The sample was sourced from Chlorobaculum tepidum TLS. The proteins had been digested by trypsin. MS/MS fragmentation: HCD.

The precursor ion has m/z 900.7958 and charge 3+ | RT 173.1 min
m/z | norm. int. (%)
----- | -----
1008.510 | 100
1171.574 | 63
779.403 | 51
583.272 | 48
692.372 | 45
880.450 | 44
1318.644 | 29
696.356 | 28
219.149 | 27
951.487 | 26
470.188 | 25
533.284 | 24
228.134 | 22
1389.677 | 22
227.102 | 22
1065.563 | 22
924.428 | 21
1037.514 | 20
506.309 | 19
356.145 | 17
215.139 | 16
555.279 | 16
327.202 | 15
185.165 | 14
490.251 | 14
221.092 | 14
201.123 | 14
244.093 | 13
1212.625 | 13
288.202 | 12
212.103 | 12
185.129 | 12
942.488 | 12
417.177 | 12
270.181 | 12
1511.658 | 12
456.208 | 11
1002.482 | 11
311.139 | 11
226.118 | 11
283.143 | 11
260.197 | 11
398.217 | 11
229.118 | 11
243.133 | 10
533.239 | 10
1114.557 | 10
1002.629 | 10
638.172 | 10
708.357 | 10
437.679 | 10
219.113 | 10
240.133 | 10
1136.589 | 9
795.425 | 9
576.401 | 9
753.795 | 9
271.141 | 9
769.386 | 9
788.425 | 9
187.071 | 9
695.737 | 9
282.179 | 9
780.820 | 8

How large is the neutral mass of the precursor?
2699.366 Da = 3 × (m/z − 1.00728).

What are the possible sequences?
#1 FVPEENIIVGNVAFYGATSGEAFIR (99%)

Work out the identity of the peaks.
288.20 -> y2+; 506.31 -> y4+; 692.37 -> y6+; 779.40 -> y7+; 880.45 -> y8+; 951.49 -> y9+; 1008.51 -> y10+; 1171.57 -> y11+; 1318.64 -> y12+; 1389.68 -> y13+; 942.49 -> b8+; 1212.63 -> b11+; 219.15 -> a2+; 187.07 -> internal GE; 219.11 -> internal AF; 221.09 -> internal YG; 227.10 -> internal PE; 228.13 -> internal NI; 244.09 -> internal EN; 270.18 -> internal IVG; 271.14 -> internal VGN; 283.14 -> internal FY-CO; 311.14 -> internal FY; 356.15 -> internal PEE; 470.19 -> internal PEEN; 583.27 -> internal PEENI; 696.36 -> internal PEENII

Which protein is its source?
Glutamate synthase [NADPH] large chain (gltB, Q8KFC6), residues 1353 to 1377.

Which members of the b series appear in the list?
b8 and b11.

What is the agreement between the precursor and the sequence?
Referenced to the computed m/z of 900.7938, the error is +2.2 ppm.